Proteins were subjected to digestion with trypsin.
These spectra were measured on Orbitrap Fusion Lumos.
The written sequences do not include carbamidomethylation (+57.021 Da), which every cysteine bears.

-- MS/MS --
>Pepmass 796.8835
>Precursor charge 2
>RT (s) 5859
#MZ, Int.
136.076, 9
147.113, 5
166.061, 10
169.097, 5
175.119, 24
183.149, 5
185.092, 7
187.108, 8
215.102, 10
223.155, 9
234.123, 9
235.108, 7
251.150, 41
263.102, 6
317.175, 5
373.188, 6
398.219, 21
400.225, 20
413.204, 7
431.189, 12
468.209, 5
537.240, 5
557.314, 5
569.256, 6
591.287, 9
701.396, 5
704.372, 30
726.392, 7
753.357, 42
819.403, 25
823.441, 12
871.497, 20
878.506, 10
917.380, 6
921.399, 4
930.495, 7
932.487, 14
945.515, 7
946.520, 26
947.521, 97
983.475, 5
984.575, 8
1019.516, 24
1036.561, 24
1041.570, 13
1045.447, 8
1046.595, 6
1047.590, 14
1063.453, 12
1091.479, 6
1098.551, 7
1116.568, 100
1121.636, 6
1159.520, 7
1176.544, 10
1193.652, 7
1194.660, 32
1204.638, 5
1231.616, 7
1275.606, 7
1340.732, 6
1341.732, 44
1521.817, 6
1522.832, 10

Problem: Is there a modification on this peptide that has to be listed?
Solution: No modification to report.

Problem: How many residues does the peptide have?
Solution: 13 residues long.

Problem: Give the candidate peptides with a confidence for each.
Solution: VDFDPSIDLTWER
Posterior probability: 99%
Other contenders: -

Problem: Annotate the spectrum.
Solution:
ion	m/z
y1+	175.119
y4+	591.287
y5+	704.372
y6+	819.403
y7+	932.487
y8+	1019.516
y9+	1116.568
b2+	215.102
y9-H2O+	1098.551
a2+	187.108
internal-DPSI	413.204

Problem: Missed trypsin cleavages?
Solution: None were missed.

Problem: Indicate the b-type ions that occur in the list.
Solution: b2.

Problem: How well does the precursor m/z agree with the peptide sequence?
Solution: Against the calculated m/z of 796.8832, the error is +0.4 ppm.